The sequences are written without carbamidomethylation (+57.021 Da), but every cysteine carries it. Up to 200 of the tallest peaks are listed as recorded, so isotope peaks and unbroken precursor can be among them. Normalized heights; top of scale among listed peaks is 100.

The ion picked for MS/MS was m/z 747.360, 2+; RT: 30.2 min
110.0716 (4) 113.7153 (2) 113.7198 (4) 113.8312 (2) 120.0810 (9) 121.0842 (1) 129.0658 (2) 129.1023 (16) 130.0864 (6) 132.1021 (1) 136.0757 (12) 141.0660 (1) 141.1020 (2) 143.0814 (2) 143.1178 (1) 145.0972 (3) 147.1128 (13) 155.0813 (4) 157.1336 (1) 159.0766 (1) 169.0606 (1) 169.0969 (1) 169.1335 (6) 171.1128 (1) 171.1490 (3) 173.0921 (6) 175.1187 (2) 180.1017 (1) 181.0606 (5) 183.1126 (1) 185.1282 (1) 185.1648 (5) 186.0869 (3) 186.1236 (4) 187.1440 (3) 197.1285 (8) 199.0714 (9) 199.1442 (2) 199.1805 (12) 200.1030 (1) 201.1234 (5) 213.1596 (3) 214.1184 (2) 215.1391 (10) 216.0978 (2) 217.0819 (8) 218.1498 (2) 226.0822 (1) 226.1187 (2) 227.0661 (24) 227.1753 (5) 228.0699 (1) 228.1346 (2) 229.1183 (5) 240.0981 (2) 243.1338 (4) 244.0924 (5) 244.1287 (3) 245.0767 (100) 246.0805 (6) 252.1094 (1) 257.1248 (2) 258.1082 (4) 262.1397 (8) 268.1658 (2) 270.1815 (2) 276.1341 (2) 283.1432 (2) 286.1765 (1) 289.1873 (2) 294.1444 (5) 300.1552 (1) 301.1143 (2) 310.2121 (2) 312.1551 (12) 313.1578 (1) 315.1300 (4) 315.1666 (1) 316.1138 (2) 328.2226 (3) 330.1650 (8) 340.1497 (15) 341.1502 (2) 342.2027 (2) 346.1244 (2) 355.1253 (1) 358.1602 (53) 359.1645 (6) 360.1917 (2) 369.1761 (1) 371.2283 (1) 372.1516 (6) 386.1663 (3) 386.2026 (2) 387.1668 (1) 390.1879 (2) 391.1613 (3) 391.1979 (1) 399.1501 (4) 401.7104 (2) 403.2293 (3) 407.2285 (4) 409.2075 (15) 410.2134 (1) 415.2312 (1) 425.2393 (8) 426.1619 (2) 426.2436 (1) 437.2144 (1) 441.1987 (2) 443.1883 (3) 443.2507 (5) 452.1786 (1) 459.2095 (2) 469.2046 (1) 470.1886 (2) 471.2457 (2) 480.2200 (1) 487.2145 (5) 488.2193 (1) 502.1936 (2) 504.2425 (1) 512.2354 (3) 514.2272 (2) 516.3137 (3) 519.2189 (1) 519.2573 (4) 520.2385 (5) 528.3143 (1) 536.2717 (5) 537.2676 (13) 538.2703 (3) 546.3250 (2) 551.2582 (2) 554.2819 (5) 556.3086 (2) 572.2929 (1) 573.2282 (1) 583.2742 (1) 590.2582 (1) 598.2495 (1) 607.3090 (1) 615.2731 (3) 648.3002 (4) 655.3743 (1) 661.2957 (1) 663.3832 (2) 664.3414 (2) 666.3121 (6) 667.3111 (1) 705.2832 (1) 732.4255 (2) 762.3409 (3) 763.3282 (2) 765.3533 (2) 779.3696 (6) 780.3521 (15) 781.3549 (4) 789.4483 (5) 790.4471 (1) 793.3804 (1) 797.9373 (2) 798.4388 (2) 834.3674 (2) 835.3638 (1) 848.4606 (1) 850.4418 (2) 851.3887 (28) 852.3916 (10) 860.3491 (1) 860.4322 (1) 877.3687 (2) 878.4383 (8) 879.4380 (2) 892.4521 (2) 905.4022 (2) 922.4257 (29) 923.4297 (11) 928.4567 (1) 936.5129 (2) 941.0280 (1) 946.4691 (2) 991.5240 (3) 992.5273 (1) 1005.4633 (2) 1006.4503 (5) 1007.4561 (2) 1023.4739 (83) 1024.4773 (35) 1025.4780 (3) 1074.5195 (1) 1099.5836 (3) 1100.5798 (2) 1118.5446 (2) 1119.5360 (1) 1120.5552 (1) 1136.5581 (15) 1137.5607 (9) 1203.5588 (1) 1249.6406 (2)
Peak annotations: 147.11 is y1 +K, 262.14 is y2 +D, 409.21 is y3 +F, 537.27 is y4 +Q, 666.31 is y5 +E, 780.35 is y6 +N, 851.39 is y7 +A, 922.43 is y8 +A, 1023.47 is y9 +T, 512.24 is y9++, 1136.56 is y10 +I, 1249.64 is y11 +L, 245.08 is b2 +ED, 358.16 is b3 +L, 471.25 is b4 +I, 572.29 is b5 +T, 129.10 is y1-H2O, 130.09 is y1-NH3, 244.13 is y2-H2O, 391.20 is y3-H2O, 519.26 is y4-H2O, 520.24 is y4-NH3, 648.30 is y5-H2O, 762.34 is y6-H2O, 763.33 is y6-NH3, 834.37 is y7-NH3, 905.40 is y8-NH3, 1005.46 is y9-H2O, 1006.45 is y9-NH3, 1118.54 is y10-H2O, 227.07 is b2-H2O, 340.15 is b3-H2O, 554.28 is b5-H2O, 217.08 is a2, 330.17 is a3, 443.25 is a4, 143.08 is AA internal, 145.10 is TA-CO internal, 155.08 is TA-H2O internal, 173.09 is TA internal, 186.09 is AN internal, 187.14 is IT-CO internal, 197.13 is IT-H2O internal, 199.18 is LI-CO internal, 201.12 is DL-CO internal, 215.14 is IT internal, 216.10 is NE-CO internal, 226.08 is NE-H2O internal, 227.18 is LI internal, 229.12 is DL internal, 240.10 is EQ-H2O internal, 244.09 is NE internal, 257.12 is AAN internal, 258.11 is EQ internal, 268.17 is ITA-H2O internal, 276.13 is QF internal, 286.18 is ITA internal, 310.21 is LIT-H2O internal, 315.13 is ANE internal, 328.22 is LIT internal, 342.20 is DLI internal, 372.15 is NEQ internal, 386.17 is AANE internal, 391.16 is QFD internal, 443.19 is ANEQ internal, 519.22 is NEQF internal, 120.08 is imm F, 121.08 is imm F isotope, 228.07 is b2-H2O isotope, 246.08 is b2 isotope, 341.15 is b3-H2O isotope, 359.16 is b3 isotope, 387.17 is AANE internal isotope, 410.21 is y3 isotope, 538.27 is y4 isotope, 667.31 is y5 isotope, 781.35 is y6 isotope, 835.36 is y7-NH3 isotope, 852.39 is y7 isotope, 923.43 is y8 isotope, 1007.46 is y9-NH3 isotope, 1024.48 is y9 isotope, 1025.48 is y9 2nd isotope, 1137.56 is y10 isotope
Suggested sequence: EDLITAANEQFDK
Chance of being right: 99%
Next best: nothing close
PTMs: none
Chemical formula: C64H100N16O25
Monoisotopic mass: 1492.7046 Da
Measured neutral mass: 1492.705 Da

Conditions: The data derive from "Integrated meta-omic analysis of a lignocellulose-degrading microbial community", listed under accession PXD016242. Experimental condition: organism: SEM1b microbial consortium (Ruminiclostridium thermocellum, Coprothermobacter proteolyticus, Methanothermobacter thermautotrophicus and others); material: cells from culture; medium: spruce cellulose medium; time: 13 h. Protein digestion was performed with trypsin. Fragmentation: HCD; instrument: Q Exactive.